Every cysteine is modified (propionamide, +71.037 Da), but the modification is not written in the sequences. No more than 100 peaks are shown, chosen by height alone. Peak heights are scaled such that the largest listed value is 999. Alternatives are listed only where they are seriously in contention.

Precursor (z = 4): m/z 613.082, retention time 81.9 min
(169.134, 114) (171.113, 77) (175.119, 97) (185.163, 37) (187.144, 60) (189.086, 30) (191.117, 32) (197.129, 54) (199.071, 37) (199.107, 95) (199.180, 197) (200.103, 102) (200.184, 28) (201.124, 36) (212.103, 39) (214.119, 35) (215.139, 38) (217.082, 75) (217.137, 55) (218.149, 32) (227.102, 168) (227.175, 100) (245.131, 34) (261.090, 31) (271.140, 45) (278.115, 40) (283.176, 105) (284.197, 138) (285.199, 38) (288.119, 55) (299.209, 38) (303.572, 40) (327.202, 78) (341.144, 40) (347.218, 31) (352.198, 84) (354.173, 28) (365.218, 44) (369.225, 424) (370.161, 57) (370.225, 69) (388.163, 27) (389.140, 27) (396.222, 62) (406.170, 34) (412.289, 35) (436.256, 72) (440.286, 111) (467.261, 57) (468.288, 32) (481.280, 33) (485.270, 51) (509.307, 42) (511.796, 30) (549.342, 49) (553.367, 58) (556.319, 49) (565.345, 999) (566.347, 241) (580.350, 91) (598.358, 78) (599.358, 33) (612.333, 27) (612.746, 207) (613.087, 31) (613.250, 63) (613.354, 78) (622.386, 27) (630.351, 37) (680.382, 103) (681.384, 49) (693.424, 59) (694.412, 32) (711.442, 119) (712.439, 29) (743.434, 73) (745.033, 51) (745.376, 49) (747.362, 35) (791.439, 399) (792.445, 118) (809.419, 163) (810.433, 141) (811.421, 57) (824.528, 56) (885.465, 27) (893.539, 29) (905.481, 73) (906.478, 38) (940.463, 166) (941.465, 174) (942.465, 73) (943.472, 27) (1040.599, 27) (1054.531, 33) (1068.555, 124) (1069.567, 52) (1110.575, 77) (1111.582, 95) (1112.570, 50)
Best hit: ILGGVISAISEAAAQYNPEPVPPR
Conf.: 99%
Molecular formula: C110H177N29O34; Monoisotopic mass: 2448.3013 Da; Matched intensity: 63%; Bond coverage: 14 of 23; Protein's organism: Bos taurus; Residues whose order the peaks leave open: G4-V5, S7-A8, S10-E11, A12-Q15, P18-E19
Peak annotations: internal PV-CO = 169.134, y1 = 175.119, internal SE-CO = 189.086, internal PV = 197.129, internal SE-H2O = 199.071, internal PE-CO = 199.107, a2 = 199.180, internal AQ = 200.103, a2 isotope = 200.184, internal IS = 201.124, internal NP = 212.103, internal GGV = 214.119, internal SE = 217.082, internal PE = 227.102, b2 = 227.175, internal AAQ = 271.140, internal YN = 278.115, y5++ = 283.176, b3 = 284.197, b3 isotope = 285.199, internal SEA = 288.119, internal LGGV = 327.202, internal NPE = 341.144, y3-NH3 = 352.198, y3 = 369.225, y3 isotope = 370.225, y7++ = 396.222, internal QYN = 406.170, a5 = 412.289, b5 = 440.286, y4 = 468.288, b6 = 553.367, y5 = 565.345, y5 isotope = 566.347, b7-H2O = 622.386, b8-H2O = 693.424, b8 = 711.442, b8 isotope = 712.439, y7 = 791.439, y7 isotope = 792.445, b9 = 824.528, b10-H2O = 893.539, y8 = 905.481, y8 isotope = 906.478, y18-NH3++ = 940.463, b11 = 1040.599, y9 = 1068.555, y9 isotope = 1069.567
Probably mixed in: LGLMEMIAFAK/2 at m/z 612.33, with b2 = 171.113, y2 = 218.149, y3 = 365.218, y4 = 436.256, y5 = 549.342, y6 = 680.382, y7 = 809.419

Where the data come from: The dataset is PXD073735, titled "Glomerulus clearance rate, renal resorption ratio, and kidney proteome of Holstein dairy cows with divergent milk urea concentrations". Sample from Bos taurus. Sample conditions: strain: German Holstein; material: kidney cortex and medulla; medium: total mixed ration, 15% crude protein. Protein cleavage by trypsin. The spectra were recorded on Q Exactive HF.